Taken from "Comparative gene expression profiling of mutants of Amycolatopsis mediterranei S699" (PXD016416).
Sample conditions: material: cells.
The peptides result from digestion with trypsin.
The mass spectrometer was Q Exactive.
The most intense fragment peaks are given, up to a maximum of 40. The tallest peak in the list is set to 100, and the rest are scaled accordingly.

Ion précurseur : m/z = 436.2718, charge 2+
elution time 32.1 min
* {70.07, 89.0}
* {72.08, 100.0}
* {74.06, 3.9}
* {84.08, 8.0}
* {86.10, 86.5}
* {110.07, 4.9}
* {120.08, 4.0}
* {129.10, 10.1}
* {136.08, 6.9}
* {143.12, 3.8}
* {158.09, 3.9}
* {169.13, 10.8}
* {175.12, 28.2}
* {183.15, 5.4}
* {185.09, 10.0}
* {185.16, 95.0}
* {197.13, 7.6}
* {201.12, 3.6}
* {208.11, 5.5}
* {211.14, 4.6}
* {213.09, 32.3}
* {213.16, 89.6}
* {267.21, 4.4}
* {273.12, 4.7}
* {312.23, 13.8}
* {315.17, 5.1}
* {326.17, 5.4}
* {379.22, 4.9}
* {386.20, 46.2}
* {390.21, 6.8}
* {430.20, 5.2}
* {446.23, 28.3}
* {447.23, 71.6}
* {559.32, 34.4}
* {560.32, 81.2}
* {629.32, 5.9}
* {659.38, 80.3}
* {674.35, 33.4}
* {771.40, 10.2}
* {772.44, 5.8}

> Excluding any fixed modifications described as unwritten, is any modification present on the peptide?
No, none.

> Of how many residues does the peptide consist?
9 residues.

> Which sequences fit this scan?
1. VLVIGSGAR	very high

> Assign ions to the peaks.
mz,ion
175.12,y1+
390.21,y4+
447.23,y5+
560.32,y6+
659.38,y7+
213.16,b2+
312.23,b3+
158.09,y1-NH3+
430.20,y5-NH3+
185.16,a2+
273.12,int(GSGA)
315.17,int(IGSG)
72.08,Imm-V
86.10,Imm-L/I
Looks chimeric with: VPDLGVDR/2 at m/z 435.74, with b2+ 197.13, y4+ 446.23, y5+ 559.32, y6+ 674.35, y7+ 771.40